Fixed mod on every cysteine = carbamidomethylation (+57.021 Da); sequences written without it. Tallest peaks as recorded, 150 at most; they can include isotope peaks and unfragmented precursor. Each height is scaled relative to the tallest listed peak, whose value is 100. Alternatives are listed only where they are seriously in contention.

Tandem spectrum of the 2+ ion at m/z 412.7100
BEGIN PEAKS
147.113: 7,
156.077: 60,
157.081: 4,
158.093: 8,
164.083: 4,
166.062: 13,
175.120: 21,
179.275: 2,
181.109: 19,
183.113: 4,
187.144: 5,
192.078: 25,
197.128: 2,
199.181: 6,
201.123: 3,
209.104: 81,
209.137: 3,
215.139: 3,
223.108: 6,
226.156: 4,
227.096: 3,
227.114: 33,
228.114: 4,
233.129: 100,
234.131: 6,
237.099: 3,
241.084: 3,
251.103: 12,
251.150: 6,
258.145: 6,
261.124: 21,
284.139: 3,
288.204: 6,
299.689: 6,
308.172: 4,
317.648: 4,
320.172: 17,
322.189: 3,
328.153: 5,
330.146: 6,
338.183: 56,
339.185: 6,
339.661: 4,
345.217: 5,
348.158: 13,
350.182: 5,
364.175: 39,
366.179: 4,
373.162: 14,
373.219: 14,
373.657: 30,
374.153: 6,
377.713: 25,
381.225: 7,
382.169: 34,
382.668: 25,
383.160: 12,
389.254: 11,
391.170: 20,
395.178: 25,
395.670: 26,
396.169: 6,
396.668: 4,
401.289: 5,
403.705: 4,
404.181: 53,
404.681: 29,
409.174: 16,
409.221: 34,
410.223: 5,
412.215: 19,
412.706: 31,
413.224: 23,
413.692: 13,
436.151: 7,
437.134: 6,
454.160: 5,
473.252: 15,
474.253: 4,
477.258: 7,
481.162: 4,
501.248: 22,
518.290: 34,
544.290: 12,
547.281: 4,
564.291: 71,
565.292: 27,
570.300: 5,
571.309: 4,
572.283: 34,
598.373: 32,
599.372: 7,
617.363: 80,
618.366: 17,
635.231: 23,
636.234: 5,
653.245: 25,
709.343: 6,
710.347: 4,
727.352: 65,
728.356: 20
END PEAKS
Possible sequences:
1. PYSIHAH | leaning, 65%
2. PYSLHAH | doubtful, 25%
Leucine and isoleucine cannot be told apart here.
Precursor neutral mass: 823.405 Da
Ions assigned under the best match:
156.077: y(1)
157.081: y(1) isotope
209.104: y(2)-18
227.114: y(2)
233.129: a(2)
234.131: a(2) isotope
261.124: b(2)
320.172: SIH-18 internal
322.189: IHA internal
330.146: b(3)-18
338.183: SIH internal
339.185: SIH internal isotope
348.158: b(3)
364.175: y(3)
403.705: p-18(2+)
409.221: SIHA internal
410.223: SIHA internal isotope
412.706: p(2+)
477.258: y(4)
501.248: YSIH internal
564.291: y(5)
565.292: y(5) isotope
709.343: y(6)-18
710.347: y(6)-18 isotope
727.352: y(6)
728.356: y(6) isotope

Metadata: In terms of species, the sample is from Homo sapiens. How were the ions fragmented? By HCD.